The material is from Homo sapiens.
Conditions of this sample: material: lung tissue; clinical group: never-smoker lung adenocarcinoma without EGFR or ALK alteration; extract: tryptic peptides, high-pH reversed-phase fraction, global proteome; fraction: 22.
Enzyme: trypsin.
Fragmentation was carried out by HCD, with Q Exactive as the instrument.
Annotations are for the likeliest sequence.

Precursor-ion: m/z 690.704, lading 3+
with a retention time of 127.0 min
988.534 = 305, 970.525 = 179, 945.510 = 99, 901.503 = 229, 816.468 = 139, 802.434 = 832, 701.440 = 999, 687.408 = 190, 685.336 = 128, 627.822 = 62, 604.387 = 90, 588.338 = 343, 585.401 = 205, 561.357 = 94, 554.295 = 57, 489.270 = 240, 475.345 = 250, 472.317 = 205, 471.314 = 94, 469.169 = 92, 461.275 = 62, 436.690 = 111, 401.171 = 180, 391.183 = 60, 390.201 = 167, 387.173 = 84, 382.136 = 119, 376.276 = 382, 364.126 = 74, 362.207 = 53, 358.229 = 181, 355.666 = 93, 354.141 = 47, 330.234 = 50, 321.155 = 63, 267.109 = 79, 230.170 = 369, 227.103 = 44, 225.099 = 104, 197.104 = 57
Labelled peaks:
| m/z | ion |
|---|---|
| 376.28 | y1 +K(tmt) |
| 475.35 | y2 +V |
| 604.39 | y3 +E |
| 701.44 | y4 +P |
| 816.47 | y5 +D |
| 945.51 | y6 +E |
| 390.20 | b1 +(tmt)-C(cam) |
| 489.27 | b2 +V |
| 588.34 | b3 +V |
| 687.41 | b4 +V |
| 802.43 | b5 +D |
| 901.50 | b6 +V |
| 988.53 | b7 +S |
| 627.82 | b9++ +HE |
| 685.34 | b10++ +D |
| 970.53 | b7-H2O |
| 554.30 | b8-H2O++ |
| 362.21 | a1 |
| 461.28 | a2 |
| 197.10 | SH-CO internal |
| 225.10 | SH internal |
| 227.10 | PE internal |
| 267.11 | HE internal |
| 354.14 | SHE internal |
| 364.13 | HED-H2O internal |
| 382.14 | HED internal |
| 469.17 | SHED internal |
| 230.17 | tag ion |
Candidate: (tmt)-C(cam)VVVDVSHEDPEVK(tmt)
Assignment confidence: 99%
Mods: a TMT 6/10/11-plex tag on the N-terminus, carbamidomethylation on C1 and a TMT 6/10/11-plex tag on K14 | Theoretical neutral mass: 2069.0869 Da | Share of listed intensity explained: 80% | Cleavages seen: 13 of 13 | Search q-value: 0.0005 | Neutral mass: 2069.090 Da | Specificity: one end was not made by the enzyme | Stretches of unproven order: none